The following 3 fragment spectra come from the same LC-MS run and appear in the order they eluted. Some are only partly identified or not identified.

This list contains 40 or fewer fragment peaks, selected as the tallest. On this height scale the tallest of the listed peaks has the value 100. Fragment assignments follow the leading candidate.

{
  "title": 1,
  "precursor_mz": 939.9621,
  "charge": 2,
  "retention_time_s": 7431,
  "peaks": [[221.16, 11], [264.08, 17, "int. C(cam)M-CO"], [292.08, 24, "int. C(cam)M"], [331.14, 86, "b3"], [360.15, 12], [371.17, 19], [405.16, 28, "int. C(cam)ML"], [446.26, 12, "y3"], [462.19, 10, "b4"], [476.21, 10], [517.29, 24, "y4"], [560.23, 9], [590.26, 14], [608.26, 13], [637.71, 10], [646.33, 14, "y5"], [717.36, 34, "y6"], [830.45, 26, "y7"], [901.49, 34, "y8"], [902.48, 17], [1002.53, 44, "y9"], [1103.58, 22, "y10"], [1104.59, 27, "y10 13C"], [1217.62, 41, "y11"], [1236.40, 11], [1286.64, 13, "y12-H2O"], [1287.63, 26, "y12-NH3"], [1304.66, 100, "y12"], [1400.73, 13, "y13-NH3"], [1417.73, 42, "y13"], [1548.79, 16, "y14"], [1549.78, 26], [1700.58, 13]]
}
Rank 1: AVC(cam)MLSNTTAIAEAWAR(me)
Probability correct: 85%
Lower-ranked matches: nothing close
Mods: carbamidomethylation on C3 and methylation on R17; Formula: C80H131N23O25S2; Theoretical neutral mass: 1877.9128 Da; Bonds covered: 12 of 16; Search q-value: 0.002; Measured neutral mass: 1877.910 Da

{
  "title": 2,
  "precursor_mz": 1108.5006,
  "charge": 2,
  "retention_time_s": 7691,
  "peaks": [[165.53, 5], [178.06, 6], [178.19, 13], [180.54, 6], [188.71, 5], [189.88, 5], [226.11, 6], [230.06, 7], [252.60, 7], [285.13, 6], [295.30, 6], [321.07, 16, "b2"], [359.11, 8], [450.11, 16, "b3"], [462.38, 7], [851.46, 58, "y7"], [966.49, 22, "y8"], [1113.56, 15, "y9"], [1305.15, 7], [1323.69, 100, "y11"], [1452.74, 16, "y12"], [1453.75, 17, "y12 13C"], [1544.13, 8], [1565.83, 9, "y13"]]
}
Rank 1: C(cam)C(cam)ESNLEPLFS(fo)GYIETLR
Probability correct: 40%
Lower-ranked matches: nothing close
Measured neutral mass: 2214.987 Da

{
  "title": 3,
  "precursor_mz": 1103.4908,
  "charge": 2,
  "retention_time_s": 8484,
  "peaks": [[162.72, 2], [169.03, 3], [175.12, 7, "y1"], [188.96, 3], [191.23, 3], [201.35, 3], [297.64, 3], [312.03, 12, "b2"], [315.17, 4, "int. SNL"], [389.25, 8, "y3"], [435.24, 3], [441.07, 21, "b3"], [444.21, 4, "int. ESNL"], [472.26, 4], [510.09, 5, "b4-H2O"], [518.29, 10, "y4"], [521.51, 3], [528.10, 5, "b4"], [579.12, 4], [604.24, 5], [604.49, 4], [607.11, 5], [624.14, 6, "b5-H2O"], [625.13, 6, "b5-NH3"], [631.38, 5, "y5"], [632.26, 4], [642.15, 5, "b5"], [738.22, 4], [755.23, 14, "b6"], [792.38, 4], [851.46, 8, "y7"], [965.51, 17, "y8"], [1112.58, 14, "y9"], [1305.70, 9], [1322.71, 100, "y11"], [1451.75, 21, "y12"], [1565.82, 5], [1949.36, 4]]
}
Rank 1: C(triox)C(cam)ESNLEPLFNGYIETLR
Probability correct: 90%
Lower-ranked matches: nothing close
Mods: trioxidation on C1 and carbamidomethylation on C2; Formula: C93H144N24O34S2; Theoretical neutral mass: 2204.9718 Da; Bonds covered: 13 of 17; Measured neutral mass: 2204.967 Da

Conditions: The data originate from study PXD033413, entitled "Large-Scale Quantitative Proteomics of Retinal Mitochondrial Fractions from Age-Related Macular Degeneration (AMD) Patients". The sample was prepared from Homo sapiens. Sample conditions: material: retinal pigment epithelium, organelle-enriched fraction; clinical group: no AMD (Minnesota Grading System stage 1). Proteins were cut into peptides with trypsin. MS used: Orbitrap Fusion Lumos.